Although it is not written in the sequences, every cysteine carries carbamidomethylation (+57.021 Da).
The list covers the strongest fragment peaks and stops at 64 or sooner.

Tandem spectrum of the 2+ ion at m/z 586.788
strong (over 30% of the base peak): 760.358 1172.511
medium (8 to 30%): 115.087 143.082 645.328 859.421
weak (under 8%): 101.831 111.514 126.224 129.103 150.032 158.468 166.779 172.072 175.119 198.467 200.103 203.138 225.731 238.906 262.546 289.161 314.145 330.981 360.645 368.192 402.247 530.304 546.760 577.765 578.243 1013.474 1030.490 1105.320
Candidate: AAGNVDDQINR [0.99]
Modifications: none
Share of listed intensity explained: 48%
Backbone bonds with an ion: 9 of 10
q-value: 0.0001
Source protein: Inner membrane protein YejM (yejM, P0AD29)
Position in protein: 419-429
Protein's organism: Escherichia coli
Observed mass: 1171.561 Da
Ion assignments:
175.119  y1
289.161  y2
402.247  y3
530.304  y4
645.328  y5
760.358  y6
859.421  y7
1030.490  y9
143.082  b2
200.103  b3
314.145  b4
1013.474  y9-NH3
115.087  a2
172.072  internal GN

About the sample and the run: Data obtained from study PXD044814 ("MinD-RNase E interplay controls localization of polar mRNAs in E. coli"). Species sampled: Escherichia coli. Conditions of this sample: strain: chi1488 (minicell-producing); material: minicells (cell poles); extract: anti-GFP pull-down of MS2-GFP-bound RNA, on-bead tryptic digest. Digestion of the proteins employed trypsin. Analysis was carried out on Q Exactive Plus. Fragment peaks have been charge-reduced to 1+ wherever their charge could be determined.